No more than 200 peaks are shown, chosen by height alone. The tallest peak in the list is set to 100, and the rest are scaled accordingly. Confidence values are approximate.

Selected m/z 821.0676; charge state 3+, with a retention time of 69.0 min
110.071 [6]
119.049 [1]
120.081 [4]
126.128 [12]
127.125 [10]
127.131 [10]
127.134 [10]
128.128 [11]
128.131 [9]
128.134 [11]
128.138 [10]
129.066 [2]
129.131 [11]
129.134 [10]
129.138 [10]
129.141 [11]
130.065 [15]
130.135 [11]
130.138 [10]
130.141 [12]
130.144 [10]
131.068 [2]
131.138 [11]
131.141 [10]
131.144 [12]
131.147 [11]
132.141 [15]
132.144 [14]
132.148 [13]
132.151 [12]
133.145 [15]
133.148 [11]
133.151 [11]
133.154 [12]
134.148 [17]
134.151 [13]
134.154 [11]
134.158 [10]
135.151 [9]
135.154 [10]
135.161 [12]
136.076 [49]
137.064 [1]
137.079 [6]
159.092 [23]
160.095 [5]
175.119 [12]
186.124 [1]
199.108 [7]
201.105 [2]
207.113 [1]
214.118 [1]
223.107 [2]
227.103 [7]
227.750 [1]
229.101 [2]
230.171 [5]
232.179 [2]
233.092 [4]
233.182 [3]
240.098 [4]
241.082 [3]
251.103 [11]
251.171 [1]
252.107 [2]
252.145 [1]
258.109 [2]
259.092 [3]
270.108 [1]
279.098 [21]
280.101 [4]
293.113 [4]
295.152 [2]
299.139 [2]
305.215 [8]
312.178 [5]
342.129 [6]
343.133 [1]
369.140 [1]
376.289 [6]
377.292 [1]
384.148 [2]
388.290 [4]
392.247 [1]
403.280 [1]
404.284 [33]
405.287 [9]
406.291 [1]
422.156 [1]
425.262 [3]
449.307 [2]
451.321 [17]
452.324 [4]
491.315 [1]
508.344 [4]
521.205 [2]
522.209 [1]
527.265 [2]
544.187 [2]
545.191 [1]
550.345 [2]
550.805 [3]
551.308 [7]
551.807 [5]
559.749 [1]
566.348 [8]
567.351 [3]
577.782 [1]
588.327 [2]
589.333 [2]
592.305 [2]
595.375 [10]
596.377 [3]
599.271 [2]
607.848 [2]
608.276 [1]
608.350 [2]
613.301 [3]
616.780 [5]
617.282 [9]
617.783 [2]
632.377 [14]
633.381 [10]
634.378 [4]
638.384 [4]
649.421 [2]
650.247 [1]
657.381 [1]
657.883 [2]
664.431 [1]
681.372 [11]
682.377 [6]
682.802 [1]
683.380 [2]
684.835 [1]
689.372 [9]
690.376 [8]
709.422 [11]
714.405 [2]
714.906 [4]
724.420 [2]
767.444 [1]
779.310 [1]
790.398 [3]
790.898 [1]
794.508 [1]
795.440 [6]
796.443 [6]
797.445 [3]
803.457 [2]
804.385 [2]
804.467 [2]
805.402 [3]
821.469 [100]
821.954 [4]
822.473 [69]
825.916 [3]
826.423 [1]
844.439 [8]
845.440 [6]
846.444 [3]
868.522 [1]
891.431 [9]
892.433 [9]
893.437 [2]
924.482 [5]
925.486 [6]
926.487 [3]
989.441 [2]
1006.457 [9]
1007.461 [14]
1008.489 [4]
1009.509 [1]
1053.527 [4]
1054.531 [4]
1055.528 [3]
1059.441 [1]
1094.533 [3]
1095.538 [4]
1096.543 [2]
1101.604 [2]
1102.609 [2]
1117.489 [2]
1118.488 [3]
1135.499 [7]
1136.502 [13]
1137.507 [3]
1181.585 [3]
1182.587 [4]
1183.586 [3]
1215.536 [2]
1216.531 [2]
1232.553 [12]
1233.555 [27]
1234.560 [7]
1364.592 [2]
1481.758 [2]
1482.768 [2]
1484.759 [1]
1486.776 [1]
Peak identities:
reporter ion: 126.128
reporter ion: 127.125
reporter ion: 127.131
reporter ion: 127.134
reporter ion: 128.128
reporter ion: 128.131
reporter ion: 128.134
reporter ion: 128.138
reporter ion: 129.131
reporter ion: 129.134
reporter ion: 129.138
reporter ion: 129.141
reporter ion: 130.135
reporter ion: 130.138
reporter ion: 130.141
reporter ion: 130.144
reporter ion: 131.138
reporter ion: 131.141
reporter ion: 131.144
reporter ion: 131.147
reporter ion: 132.141
reporter ion: 132.144
reporter ion: 132.148
reporter ion: 132.151
reporter ion: 133.145
reporter ion: 133.148
reporter ion: 133.151
reporter ion: 133.154
reporter ion: 134.148
reporter ion: 134.151
reporter ion: 134.154
reporter ion: 134.158
reporter ion: 135.151
reporter ion: 135.154
reporter ion: 135.161
Y immonium: 136.076
Y immonium isotope: 137.079
W immonium: 159.092
W immonium isotope: 160.095
whole tag: 305.215
a(1): 376.289
a(1) isotope: 377.292
b(1): 404.284
b(1) isotope: 405.287
b(1) 2nd isotope: 406.291
int. YEE: 422.156
y(1): 451.321
y(1) isotope: 452.324
int. PMYE: 521.205
int. PMYE isotope: 522.209
y(2): 566.348
y(2) isotope: 567.351
b(3): 632.377
b(3) isotope: 633.381
int. PMYEE: 650.247
y(3): 681.372
y(3) isotope: 682.377
y(3) 2nd isotope: 683.380
a(4): 767.444
b(4): 795.440
b(4) isotope: 796.443
b(4) 2nd isotope: 797.445
y(4)-H2O: 826.423
y(4): 844.439
y(4) isotope: 845.440
y(4) 2nd isotope: 846.444
b(5): 924.482
b(5) isotope: 925.486
b(5) 2nd isotope: 926.487
b(6): 1053.527
b(6) isotope: 1054.531
b(6) 2nd isotope: 1055.528
y(6): 1094.533
y(6) isotope: 1095.538
y(6) 2nd isotope: 1096.543
b(7): 1181.585
b(7) isotope: 1182.587
b(7) 2nd isotope: 1183.586
Sequence: (+304.21)-VPMYEEQWSYYDDK(+304.21)
Estimated probability: 99%
Modified residues: a TMTpro tag on the N-terminus and a TMTpro tag on K14
Elemental formula: C101[13C]14H163N19[15N]4O34S
Monoisotopic mass: 2460.1805 Da
Mass error: +0.2 ppm
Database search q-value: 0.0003
Protein's organism: Homo sapiens
Order not shown by the fragments: P2-M3, S9-Y10

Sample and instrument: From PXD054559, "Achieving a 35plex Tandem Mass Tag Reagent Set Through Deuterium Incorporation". Sample: Homo sapiens. Sample details: material: cells. Enzyme used for proteolysis: trypsin. MS/MS fragmentation: HCD.